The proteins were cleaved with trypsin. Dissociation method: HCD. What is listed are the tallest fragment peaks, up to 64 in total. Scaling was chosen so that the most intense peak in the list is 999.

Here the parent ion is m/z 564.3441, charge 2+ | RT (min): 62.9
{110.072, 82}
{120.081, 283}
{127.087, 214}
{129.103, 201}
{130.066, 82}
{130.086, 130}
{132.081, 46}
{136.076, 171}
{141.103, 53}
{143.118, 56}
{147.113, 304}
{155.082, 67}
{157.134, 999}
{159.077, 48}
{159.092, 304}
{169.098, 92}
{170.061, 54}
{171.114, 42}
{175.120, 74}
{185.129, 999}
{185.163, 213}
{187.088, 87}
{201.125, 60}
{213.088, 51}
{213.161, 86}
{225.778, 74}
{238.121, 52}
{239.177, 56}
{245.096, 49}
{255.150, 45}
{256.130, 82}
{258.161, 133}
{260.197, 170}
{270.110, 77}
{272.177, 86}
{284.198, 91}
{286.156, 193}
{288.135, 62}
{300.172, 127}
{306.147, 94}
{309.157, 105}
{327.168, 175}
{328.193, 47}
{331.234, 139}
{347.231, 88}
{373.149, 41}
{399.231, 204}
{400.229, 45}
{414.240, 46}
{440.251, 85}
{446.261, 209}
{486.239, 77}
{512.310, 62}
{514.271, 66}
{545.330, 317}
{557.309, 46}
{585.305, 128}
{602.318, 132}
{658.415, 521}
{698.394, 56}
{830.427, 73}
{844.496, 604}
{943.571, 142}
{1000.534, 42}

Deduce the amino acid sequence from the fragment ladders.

In neutral form, the 2+ precursor at m/z 564.3441 has a mass of 1126.674 Da.

The y ions, taken from the C-terminus, build up from water plus a proton (19.018):
y1 147.113: +128.095 = K
y2 260.197: +113.084 = L/I
y3 331.234: +71.037 = A
y4 446.261: +115.027 = D
y5 545.330: +99.069 = V
y6 658.415: +113.085 = L/I
y7 844.496: +186.081 = W
y8 943.571: +99.075 = V
Step from the final y ion to the whole peptide (MH+): 184.11 = a gap that may be A + L/I (this step gives no order)

b-ion series, N-terminus onward, starting at 1.007 (a proton):
b2 185.129: +184.122 = a gap that may be A + L/I (this step gives no order)
b3 284.198: +99.069 = V

Sequence with mass gaps: <gap 184.122>VWLVDALK. Each L may be isoleucine.

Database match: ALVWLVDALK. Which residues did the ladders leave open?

- AL: calculated 184.121, observed 184.122
The whole peptide comes to 1126.675 Da, against 1126.674 measured.

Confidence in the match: near certain, 99%
Peak assignments: {"157.134": "a2", "185.129": "b2", "844.496": "y7", "658.415": "y6", "545.330": "y5", "159.092": "imm W", "147.113": "y1", "185.163": "internal LV-CO", "446.261": "y4", "129.103": "y1-H2O", "286.156": "internal VW", "260.197": "y2", "943.571": "y8", "331.234": "y3", "258.161": "internal VW-CO", "130.086": "y1-NH3", "300.172": "internal WL", "284.198": "b3", "272.177": "internal WL-CO", "213.161": "internal LV", "514.271": "internal WLVD", "414.240": "y7-NH3²⁺"}